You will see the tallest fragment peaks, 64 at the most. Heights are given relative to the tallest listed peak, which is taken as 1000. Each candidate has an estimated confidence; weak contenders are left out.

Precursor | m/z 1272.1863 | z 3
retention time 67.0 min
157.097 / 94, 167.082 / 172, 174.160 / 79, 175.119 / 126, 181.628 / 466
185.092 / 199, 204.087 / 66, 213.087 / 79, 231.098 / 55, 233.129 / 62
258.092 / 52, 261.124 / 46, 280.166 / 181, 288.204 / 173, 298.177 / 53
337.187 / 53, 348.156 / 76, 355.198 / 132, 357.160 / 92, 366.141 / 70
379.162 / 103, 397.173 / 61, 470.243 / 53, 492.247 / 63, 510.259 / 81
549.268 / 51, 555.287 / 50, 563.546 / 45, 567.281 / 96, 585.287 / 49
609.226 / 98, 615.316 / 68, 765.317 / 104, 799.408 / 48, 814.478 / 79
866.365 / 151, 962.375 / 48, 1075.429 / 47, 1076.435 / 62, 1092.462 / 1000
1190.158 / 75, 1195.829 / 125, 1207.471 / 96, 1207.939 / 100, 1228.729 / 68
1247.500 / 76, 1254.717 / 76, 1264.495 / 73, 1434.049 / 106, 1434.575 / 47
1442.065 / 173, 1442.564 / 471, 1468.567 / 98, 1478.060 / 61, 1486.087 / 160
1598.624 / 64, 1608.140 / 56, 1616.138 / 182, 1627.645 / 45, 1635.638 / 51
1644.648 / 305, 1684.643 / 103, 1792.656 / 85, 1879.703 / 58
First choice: ETPSLGPYSPC[Carbamidomethyl]VLC[Carbamidomethyl]TC[Carbamidomethyl]NGHSETC[Carbamidomethyl]DPETGVC[Carbamidomethyl]NC[Carbamidomethyl]R
Match confidence: strong
Calculated monoisotopic mass: 3813.5256 Da
Mass error: +3.0 ppm
Share of listed intensity explained: 48%
Fragment matches:
1092.46: y(9)
1442.56: y(24)^2 13C
280.17: int PSL-18
1442.07: y(24)^2
866.37: y(7)
355.20: int PSLG
175.12: y(1)
765.32: y(6)
1684.64: y(14)
609.23: y(4)
1468.57: y(12)
567.28: b(6)-18
357.16: int PC[Carbamidomethyl]V
510.26: b(5)-18
213.09: b(2)-18
348.16: int PYS
615.32: int PSLGPY
1076.44: y(9)-17 13C
397.17: b(4)-18
231.10: b(2)
298.18: int PSL
470.24: int PC[Carbamidomethyl]VL
1635.64: y(28)-17^2
585.29: b(6)
1075.43: y(9)-17

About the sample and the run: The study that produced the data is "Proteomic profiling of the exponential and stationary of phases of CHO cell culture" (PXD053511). The analysed material came from Cricetulus griseus. Sample conditions: strain: CHO-K1GS (non-antibody producing); material: cell pellet; medium: CD FortiCHO with 4 mM L-glutamine; treatment: cycloheximide before harvest; dose: 100 µg/ml for 5 min; time: 96 h (exponential phase). The digestion used trypsin. MS instrument: Orbitrap Eclipse | fragmentation: HCD.